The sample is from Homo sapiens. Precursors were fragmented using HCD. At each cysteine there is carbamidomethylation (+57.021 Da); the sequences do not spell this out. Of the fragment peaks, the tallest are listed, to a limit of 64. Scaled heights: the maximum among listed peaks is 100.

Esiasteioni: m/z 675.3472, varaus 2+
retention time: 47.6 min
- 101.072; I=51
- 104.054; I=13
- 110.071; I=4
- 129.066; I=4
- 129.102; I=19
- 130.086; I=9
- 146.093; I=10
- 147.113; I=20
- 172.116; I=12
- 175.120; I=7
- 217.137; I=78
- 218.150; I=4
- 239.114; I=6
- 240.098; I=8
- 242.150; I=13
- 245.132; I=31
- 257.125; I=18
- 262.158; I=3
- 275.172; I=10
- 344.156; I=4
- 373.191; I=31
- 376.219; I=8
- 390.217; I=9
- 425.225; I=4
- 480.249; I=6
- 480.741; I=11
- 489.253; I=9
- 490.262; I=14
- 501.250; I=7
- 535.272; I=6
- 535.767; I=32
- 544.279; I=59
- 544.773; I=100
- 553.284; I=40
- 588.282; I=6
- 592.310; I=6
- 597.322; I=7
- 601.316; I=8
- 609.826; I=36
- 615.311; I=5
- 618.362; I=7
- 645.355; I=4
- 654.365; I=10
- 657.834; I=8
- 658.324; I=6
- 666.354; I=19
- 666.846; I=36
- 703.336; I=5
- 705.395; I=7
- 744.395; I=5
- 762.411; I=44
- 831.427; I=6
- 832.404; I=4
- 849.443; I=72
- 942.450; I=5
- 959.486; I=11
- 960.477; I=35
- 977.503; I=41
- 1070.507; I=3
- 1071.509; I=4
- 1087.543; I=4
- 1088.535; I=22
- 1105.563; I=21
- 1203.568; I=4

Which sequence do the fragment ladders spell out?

For the precursor at m/z 675.3472 in charge state 2+, the neutral mass is 1348.680 Da.

y series from the C-terminal end, starting value H2O + H+ (19.018):
y1 147.113: +128.095 = K
y2 218.150: +71.037 = A
y3 275.172: +57.022 = G
y4 376.219: +101.047 = T
y5 490.262: +114.043 = N
y6 618.362: +128.100 = K
y7 705.395: +87.033 = S
y8 762.411: +57.016 = G
y9 849.443: +87.032 = S
y10 977.503: +128.060 = Q
y11 1105.563: +128.060 = Q
From the last y ion to the whole peptide (MH+): 244.12 = perhaps F + P, or L/I + M (order unknown)

In the b series, reading runs from the N-terminus and begins at a proton (1.007):
b2 245.132: +244.125 = perhaps F + P, or L/I + M (order unknown)
b3 373.191: +128.059 = Q
b4 501.250: +128.059 = Q
b5 588.282: +87.032 = S

That gives <244.125>QQSGSKNTGAK; these steps do not settle the rest.

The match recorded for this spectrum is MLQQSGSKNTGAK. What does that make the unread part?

244.125: ML, 244.125 by calculation
Total: 1348.677 Da calculated, 1348.680 Da from the precursor.

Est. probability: 0.99
Marked peaks:
- 101.072: immonium Q
- 104.054: immonium M
- 129.066: int. GA
- 129.102: y1-H2O
- 130.086: y1-NH3
- 147.113: y1
- 217.137: a2
- 218.150: y2
- 242.150: int. LQ
- 245.132: b2
- 257.125: int. QQ
- 275.172: y3
- 344.156: int. QQS
- 373.191: b3
- 376.219: y4
- 425.225: y9 2+
- 480.249: y10-H2O 2+
- 480.741: y10-NH3 2+
- 489.253: y10 2+
- 490.262: y5
- 501.250: b4
- 544.279: y11-H2O 2+
- 544.773: y11-NH3 2+
- 553.284: y11 2+
- 588.282: b5
- 601.316: y12-NH3 2+
- 609.826: y12 2+
- 618.362: y6
- 705.395: y7
- 744.395: y8-H2O
- 762.411: y8
- 831.427: y9-H2O
- 849.443: y9
- 959.486: y10-H2O
- 960.477: y10-NH3
- 977.503: y10
- 1087.543: y11-H2O
- 1088.535: y11-NH3
- 1105.563: y11